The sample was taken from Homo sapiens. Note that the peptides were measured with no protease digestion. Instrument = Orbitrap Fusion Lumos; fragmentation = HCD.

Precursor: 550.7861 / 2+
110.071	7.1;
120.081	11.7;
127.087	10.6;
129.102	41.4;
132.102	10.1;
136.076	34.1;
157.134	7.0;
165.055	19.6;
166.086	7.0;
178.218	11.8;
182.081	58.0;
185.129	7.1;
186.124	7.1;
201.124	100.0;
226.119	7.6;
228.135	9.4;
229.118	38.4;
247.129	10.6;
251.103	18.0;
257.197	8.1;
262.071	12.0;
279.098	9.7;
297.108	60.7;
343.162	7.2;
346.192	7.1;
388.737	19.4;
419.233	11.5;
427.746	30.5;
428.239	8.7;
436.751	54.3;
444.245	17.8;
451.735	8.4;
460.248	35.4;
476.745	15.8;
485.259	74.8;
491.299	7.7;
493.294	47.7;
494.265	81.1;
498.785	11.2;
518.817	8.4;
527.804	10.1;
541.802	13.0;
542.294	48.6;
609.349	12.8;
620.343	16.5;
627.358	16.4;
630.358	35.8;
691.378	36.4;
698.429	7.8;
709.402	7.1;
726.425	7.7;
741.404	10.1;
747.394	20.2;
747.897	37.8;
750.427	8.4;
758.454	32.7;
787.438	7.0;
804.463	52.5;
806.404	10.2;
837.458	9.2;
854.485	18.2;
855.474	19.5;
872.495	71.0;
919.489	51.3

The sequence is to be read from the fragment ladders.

Neutral precursor mass: 1099.558 Da, from m/z 550.7861 at charge 2+.

b series read N-terminus first; origin at a proton (1.007):
b2 257.197: +256.190 = perhaps K + K
b4 491.299: +234.102 = a mass that would fit A + Y, or F + S, or H + P
b5 620.343: +129.044 = E
b6 691.378: +71.035 = A
b7 804.463: +113.085 = L/I
b8 919.489: +115.026 = D
Remaining mass between the last b ion and MH+ - H2O: 163.07 = Y

Partial sequence: [gap 256.190][gap 234.102]EALDY. L stands for leucine or isoleucine, which have the same mass.

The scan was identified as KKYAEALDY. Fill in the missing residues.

256.190: KK, 256.190 by calculation
234.102: YA, 234.100 by calculation
Calculated mass 1099.555 Da; observed 1099.558 Da.

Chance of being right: 99%
Assigned peaks: 136.076 is immonium Y | 182.081 is y1 | 257.197 is b2 | 279.098 is y2-H2O | 297.108 is y2 | 346.192 is b6 2+ | 451.735 is b8-NH3 2+ | 460.248 is b8 2+ | 491.299 is b4 | 620.343 is b5 | 691.378 is b6 | 787.438 is b7-NH3 | 804.463 is b7 | 919.489 is b8
Probable co-eluting peptide: DLNKRVQDL/2 at m/z 550.81, with 132.102 is y1 | 229.118 is b2 | 247.129 is y2 | 343.162 is b3 | 627.358 is b5 | 630.358 is y5 | 726.425 is b6 | 758.454 is y6 | 854.485 is b7 | 872.495 is y7